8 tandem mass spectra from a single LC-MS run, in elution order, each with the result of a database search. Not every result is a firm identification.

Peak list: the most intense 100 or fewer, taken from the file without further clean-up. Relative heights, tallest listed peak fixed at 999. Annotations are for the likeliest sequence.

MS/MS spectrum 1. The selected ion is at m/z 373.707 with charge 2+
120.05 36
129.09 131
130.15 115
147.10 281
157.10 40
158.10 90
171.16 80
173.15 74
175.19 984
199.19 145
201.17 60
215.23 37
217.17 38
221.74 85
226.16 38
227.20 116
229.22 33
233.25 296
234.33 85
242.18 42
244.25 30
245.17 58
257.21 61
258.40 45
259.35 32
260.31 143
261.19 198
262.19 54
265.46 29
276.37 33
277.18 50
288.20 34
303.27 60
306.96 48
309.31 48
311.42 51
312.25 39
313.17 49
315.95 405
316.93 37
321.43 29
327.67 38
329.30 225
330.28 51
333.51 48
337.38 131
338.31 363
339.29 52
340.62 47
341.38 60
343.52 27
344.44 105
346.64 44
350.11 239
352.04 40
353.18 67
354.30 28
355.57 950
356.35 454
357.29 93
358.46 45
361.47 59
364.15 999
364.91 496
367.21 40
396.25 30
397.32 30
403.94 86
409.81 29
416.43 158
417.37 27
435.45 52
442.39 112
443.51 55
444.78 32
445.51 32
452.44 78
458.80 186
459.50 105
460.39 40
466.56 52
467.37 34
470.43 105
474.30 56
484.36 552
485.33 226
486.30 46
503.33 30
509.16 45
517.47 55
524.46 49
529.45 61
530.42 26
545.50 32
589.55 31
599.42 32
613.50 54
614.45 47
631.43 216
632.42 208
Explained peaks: nothing assigned
Call: none found

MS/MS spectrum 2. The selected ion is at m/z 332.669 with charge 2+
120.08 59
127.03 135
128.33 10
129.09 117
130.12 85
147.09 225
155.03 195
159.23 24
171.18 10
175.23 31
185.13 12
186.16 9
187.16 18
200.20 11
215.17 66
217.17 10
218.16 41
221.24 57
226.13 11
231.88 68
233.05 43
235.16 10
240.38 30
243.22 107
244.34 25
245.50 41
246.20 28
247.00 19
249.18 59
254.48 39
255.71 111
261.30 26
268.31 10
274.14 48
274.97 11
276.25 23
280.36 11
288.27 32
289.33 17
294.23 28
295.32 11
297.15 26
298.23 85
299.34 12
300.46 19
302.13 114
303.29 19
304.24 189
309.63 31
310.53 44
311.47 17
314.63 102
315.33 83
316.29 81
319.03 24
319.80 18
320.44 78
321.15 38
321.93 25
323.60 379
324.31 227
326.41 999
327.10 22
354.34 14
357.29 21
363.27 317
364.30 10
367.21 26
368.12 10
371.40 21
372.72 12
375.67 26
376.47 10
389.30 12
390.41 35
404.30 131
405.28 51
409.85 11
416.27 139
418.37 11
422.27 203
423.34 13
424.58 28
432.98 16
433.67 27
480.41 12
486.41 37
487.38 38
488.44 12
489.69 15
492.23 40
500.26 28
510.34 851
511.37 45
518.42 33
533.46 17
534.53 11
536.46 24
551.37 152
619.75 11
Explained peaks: nothing assigned
Call: unassigned

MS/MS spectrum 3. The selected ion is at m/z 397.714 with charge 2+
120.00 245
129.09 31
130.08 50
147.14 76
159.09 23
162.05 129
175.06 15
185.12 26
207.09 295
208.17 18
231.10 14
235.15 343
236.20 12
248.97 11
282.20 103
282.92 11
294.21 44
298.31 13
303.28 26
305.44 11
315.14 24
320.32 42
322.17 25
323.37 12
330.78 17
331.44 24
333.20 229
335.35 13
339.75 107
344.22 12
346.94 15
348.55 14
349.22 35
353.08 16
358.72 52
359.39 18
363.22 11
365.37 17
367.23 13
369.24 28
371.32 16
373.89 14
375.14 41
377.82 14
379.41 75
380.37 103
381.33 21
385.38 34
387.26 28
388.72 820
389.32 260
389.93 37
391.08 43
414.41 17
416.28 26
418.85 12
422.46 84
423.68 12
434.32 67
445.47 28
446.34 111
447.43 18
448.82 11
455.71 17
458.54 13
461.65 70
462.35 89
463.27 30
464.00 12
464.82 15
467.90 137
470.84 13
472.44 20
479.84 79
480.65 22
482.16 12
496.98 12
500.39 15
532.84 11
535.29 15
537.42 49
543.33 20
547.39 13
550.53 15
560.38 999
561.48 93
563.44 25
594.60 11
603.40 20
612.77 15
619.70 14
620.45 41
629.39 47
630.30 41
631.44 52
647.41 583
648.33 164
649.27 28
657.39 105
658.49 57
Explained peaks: nothing assigned
Call: no reliable match

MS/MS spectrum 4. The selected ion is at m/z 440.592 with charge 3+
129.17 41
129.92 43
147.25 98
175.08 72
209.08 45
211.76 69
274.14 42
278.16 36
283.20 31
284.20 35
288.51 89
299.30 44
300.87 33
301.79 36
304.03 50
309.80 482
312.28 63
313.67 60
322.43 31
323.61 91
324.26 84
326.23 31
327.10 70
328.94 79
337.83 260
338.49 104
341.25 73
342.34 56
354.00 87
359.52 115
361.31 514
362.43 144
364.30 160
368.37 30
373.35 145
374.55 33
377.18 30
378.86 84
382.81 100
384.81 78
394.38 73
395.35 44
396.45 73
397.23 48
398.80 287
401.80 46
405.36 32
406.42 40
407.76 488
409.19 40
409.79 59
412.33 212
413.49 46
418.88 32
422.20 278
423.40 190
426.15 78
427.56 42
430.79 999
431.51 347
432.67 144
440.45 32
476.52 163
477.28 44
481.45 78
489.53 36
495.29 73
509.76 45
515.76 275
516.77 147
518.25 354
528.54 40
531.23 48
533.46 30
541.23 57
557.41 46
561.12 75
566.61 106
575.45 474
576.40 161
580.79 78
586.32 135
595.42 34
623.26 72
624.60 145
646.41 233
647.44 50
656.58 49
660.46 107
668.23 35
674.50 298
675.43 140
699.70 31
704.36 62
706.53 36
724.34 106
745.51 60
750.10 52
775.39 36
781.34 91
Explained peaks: 147.25: y1 | 359.52: y3 | 575.45: y5 | 288.51: y5²⁺ | 674.50: y6 | 337.83: y6²⁺ | 476.52: b4 | 533.46: b5 | 646.41: b6 | 745.51: b7 | 373.35: b7²⁺ | 364.30: b7-H2O²⁺ | 576.40: y5 13C | 647.44: b6 13C | 675.43: y6 13C
Call: AKFEGIVESLVK
Probability correct: 0.45
Also possible: KIGFEAVMRIR, probability 0.15
Another sequence also explains some of the peaks.

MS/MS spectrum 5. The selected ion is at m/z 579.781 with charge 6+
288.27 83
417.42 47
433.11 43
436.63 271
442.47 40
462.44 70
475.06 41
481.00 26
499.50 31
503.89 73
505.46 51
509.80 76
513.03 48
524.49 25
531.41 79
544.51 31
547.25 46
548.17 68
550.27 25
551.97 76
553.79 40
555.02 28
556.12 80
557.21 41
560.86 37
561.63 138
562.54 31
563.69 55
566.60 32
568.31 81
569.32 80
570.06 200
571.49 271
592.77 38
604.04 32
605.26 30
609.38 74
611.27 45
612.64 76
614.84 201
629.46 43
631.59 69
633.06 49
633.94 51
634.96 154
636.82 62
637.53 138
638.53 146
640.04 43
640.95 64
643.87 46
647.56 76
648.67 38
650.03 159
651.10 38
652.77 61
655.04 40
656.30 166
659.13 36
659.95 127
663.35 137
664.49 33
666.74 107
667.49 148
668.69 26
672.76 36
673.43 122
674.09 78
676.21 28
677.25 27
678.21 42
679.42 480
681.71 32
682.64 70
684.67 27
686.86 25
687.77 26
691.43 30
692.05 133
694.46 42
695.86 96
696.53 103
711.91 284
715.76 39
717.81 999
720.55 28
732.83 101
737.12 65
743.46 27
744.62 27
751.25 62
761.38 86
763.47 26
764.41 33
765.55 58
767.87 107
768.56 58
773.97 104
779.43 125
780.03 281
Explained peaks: nothing assigned
Call: unassigned

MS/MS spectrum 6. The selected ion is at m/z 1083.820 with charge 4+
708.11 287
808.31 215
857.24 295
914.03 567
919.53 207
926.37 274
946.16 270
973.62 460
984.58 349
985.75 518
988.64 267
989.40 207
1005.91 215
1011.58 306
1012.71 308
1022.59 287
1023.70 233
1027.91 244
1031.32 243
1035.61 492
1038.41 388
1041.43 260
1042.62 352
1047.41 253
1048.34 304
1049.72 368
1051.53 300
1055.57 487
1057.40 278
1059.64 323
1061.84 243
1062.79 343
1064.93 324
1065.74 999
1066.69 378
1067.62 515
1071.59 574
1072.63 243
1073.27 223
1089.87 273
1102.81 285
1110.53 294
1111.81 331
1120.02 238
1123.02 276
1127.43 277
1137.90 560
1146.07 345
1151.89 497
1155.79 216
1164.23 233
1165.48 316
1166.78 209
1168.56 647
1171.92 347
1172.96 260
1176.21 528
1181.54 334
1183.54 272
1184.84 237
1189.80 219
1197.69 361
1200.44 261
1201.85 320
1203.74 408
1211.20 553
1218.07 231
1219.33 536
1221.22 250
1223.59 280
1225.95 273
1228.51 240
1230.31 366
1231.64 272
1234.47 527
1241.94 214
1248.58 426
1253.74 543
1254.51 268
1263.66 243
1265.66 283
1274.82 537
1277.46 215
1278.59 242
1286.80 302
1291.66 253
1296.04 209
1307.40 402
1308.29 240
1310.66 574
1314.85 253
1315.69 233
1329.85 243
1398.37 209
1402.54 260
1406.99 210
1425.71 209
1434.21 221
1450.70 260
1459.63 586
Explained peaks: 1048.34: y9 | 1253.74: y22²⁺ | 1310.66: y23²⁺ | 1459.63: y26²⁺ | 988.64: b11-H2O
Call: VPLGVTAGITPFNFPAMIPLWMFPMALVTGNTSLMKPSER
Probability correct: 0.30

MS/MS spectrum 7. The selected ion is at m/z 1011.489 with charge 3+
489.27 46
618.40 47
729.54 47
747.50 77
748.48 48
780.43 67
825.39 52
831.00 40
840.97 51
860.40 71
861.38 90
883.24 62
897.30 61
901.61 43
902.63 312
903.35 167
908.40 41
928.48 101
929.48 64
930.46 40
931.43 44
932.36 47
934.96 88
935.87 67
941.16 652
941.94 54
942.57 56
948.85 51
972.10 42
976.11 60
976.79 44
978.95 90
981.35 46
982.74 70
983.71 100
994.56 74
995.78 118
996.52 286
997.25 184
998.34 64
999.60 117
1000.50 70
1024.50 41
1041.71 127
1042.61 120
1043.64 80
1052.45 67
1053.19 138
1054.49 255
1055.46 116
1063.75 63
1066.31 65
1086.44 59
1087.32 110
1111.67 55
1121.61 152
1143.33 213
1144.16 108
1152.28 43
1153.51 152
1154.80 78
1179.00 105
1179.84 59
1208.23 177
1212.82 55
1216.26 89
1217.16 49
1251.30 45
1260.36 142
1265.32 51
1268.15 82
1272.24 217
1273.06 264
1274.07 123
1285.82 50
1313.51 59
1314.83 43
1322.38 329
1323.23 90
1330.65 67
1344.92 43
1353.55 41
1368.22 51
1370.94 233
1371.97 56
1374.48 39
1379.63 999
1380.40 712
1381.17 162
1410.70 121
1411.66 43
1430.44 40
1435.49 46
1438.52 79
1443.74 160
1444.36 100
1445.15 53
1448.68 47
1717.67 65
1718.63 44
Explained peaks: nothing assigned
Call: unassigned

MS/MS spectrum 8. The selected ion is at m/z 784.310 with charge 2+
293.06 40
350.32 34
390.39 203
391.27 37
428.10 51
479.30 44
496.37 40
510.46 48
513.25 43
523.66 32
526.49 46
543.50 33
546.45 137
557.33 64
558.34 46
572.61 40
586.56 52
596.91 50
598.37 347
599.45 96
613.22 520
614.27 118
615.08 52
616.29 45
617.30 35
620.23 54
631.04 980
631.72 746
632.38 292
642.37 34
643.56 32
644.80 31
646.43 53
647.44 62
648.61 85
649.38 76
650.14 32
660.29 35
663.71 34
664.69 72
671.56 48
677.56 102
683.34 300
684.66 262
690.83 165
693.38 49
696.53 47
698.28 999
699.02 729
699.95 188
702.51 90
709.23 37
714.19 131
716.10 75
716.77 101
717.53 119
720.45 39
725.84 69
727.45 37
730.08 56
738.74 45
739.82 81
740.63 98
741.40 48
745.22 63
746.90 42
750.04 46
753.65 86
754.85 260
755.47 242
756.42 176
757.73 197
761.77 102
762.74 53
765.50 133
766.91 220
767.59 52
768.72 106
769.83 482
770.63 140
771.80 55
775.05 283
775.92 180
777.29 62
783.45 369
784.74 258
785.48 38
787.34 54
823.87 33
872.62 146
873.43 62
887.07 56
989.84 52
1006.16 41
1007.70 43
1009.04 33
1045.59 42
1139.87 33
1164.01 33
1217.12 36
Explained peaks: nothing assigned
Call: not identified

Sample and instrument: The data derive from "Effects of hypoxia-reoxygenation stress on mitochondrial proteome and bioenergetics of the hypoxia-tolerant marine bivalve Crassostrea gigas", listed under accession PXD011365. Sample source (organism): Magallana gigas. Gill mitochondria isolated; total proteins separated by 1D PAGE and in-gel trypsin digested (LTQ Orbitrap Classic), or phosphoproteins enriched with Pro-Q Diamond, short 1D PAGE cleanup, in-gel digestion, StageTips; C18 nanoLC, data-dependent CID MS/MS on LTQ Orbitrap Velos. The sample: material: gill mitochondria. Enzyme: trypsin. Fragmentation was done with CID. Fragments were measured at unit resolution, so match them within 0.5 m/z.